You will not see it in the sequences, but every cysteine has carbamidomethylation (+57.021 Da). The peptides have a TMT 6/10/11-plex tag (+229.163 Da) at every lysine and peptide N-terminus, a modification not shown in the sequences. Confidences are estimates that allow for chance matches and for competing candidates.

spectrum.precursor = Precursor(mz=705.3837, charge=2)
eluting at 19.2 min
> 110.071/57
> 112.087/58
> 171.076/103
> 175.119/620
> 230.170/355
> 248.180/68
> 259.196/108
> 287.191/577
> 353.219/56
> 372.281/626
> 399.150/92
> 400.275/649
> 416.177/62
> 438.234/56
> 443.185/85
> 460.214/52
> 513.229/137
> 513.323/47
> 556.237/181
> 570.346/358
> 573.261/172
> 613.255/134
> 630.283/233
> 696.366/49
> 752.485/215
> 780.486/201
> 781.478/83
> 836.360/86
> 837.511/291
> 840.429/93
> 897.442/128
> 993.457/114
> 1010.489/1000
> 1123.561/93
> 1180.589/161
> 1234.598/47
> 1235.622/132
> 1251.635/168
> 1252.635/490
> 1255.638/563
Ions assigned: 175.119 y1 | 460.214 y4 | 573.261 y5 | 630.283 y6 | 897.442 y9 | 1010.489 y10 | 287.191 b1 | 400.275 b2 | 513.323 b3 | 570.346 b4 | 780.486 b6 | 443.185 y4-NH3 | 556.237 y5-NH3 | 613.255 y6-NH3 | 993.457 y10-NH3 | 259.196 a1 | 372.281 a2 | 752.485 a6 | 171.076 int(P(+15.99)G) | 399.150 int(P(+15.99)P(+15.99)GD) | 438.234 int(P(+15.99)GPLG) | 112.087 immonium R-NH3 | 230.170 tag ion
Putative peptide: GLP(+15.99)GPLGP(+15.99)P(+15.99)GDR
Match probability: 75%
Neutral mass: 1408.753 Da

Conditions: The sample was taken from Homo sapiens. Proteolysis was carried out with trypsin. For these measurements the instrument was Orbitrap Exploris 480 and fragmentation was done by HCD.